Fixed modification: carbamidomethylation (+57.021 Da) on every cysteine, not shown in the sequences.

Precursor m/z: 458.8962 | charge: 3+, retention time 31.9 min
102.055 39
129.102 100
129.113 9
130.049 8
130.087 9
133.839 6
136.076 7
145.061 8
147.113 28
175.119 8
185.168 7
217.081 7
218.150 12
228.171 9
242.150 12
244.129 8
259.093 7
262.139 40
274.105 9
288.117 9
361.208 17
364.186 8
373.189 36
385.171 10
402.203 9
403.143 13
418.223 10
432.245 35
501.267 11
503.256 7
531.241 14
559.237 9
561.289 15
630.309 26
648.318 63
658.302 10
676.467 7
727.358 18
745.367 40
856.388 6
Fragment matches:
| m/z | ion |
|---|---|
| 147.113 | y1 |
| 262.139 | y2 |
| 361.208 | y3 |
| 432.245 | y4 |
| 561.289 | y5 |
| 648.318 | y6 |
| 745.367 | y7 |
| 373.189 | y7(2+) |
| 228.171 | b2 |
| 501.267 | b5 |
| 630.309 | b6 |
| 727.358 | b7 |
| 364.186 | b7(2+) |
| 129.102 | y1-18 |
| 130.087 | y1-17 |
| 244.129 | y2-18 |
| 145.061 | SG internal |
| 217.081 | SE internal |
| 259.093 | EE internal |
| 274.105 | SGE internal |
| 288.117 | SEA internal |
| 385.171 | PSEA internal |
| 403.143 | SGEE internal |
| 102.055 | imm E |
Best hit: VKSGEEPSEAVDK
Estimated confidence: 0.99
PTMs: none
Molecular formula: C57H95N15O24
Calculated mass: 1373.6674 Da
Cleavages seen: 9 of 12
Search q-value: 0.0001
From protein: Mitochondrial escape protein 2 (YME2, P32843)
Residues: 670-682
Organism: Saccharomyces cerevisiae

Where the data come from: Species of origin: Saccharomyces cerevisiae. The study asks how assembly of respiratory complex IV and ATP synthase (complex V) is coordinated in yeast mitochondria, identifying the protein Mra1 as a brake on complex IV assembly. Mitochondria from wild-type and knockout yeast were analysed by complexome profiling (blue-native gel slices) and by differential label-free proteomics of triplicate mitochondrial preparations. The digestion used trypsin. Spectrometer: Orbitrap Exploris 480.